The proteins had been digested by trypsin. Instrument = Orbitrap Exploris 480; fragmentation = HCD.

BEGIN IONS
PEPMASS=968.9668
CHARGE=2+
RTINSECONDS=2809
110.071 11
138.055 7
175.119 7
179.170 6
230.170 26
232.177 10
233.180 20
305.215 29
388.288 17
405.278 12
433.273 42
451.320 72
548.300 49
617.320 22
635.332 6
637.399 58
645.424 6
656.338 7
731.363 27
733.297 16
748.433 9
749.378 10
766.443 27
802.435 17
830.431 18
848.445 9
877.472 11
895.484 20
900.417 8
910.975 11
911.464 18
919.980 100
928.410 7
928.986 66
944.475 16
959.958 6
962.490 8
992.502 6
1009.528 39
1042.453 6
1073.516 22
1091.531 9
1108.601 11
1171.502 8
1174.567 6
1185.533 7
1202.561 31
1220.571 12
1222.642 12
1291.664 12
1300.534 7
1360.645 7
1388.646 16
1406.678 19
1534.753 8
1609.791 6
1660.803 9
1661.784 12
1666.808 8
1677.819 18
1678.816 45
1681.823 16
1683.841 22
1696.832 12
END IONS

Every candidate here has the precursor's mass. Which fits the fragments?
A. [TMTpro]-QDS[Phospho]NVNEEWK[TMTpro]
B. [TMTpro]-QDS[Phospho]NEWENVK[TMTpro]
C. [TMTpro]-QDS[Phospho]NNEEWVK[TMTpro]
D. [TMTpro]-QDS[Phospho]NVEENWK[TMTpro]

The peptide is [TMTpro]-QDS[Phospho]NVNEEWK[TMTpro] (A).

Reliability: 99%
Peak annotations: whole tag (305.215), a1+ (405.278), b1+ (433.273), y1+ (451.320), b2+ (548.300), b3-H3PO4+ (617.320), y2+ (637.399), b4-H3PO4+ (731.363), y3-H2O+ (748.433), y3+ (766.443), b5-H3PO4+ (830.431), y4-H2O+ (877.472), y4+ (895.484), a5+ (900.417), parent-H3PO4++ (919.980), b5+ (928.410), b6-H3PO4+ (944.475), parent-H2O++ (959.958), y5-NH3+ (992.502), y5+ (1009.528), b6+ (1042.453), b7-H3PO4+ (1073.516), y6+ (1108.601), b7+ (1171.502), b8-H3PO4+ (1202.561), y7+ (1222.642), y8-H3PO4+ (1291.664), b8+ (1300.534), b9-H3PO4+ (1388.646), y9-H3PO4+ (1406.678)